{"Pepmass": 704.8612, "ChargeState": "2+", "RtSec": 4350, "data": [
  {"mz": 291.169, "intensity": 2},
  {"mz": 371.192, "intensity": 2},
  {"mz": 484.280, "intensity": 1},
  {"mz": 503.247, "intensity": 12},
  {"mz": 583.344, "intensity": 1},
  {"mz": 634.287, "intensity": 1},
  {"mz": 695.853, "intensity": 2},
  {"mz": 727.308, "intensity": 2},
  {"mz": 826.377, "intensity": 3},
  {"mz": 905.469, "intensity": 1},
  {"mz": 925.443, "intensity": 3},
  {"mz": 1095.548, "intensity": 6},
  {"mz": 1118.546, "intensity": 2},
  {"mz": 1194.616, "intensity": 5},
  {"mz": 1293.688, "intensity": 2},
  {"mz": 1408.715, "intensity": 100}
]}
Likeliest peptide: no peptide assigned
Neutral mass: 1407.708 Da

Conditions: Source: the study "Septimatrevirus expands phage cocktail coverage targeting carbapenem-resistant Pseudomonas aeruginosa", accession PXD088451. Septimatrevirus and Pbunavirus phages were isolated and characterized for host range against carbapenem-resistant Pseudomonas aeruginosa, cytotoxicity and cocktail stability. Proteomics was used to characterize a purified phage preparation (virion proteins); a single run is deposited. Protease for the digest: trypsin. What were the spectra measured on? timsTOF HT.